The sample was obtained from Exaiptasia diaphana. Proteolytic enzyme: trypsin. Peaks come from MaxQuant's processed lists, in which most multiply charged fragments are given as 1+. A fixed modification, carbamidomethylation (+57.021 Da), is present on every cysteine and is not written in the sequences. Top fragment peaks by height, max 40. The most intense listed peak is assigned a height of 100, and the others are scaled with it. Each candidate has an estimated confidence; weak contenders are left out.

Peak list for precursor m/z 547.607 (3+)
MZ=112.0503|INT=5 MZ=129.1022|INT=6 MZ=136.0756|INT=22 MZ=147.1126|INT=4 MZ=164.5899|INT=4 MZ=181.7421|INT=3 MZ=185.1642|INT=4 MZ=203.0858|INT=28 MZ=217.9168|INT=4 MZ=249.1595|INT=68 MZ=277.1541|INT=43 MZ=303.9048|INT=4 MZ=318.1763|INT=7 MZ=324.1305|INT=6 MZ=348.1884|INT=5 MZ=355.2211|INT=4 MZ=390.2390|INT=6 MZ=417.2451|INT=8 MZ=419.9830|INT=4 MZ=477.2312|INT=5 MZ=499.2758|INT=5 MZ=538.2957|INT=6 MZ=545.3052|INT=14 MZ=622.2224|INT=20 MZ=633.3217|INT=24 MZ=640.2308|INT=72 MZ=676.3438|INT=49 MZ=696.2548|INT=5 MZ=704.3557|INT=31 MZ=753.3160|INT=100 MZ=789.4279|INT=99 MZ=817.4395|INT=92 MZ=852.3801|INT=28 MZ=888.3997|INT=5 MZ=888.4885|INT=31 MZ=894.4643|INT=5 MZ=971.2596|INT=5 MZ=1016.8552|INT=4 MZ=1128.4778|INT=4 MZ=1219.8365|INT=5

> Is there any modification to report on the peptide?
No modifications to list.

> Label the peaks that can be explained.
147.1126 y1; 318.1763 y3; 417.2451 y4; 545.3052 y5; 676.3438 y6; 789.4279 y7; 888.4885 y8; 324.1305 b3; 640.2308 b6; 753.3160 b7; 852.3801 b8; 129.1022 y1-H2O; 622.2224 b6-H2O

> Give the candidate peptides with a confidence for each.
{"DHADSNIVIMQVGNK": "high"}

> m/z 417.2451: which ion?
The peak at m/z 417.2451 is assigned to y4, which represents the last 4 residues (VGNK), charge 1+.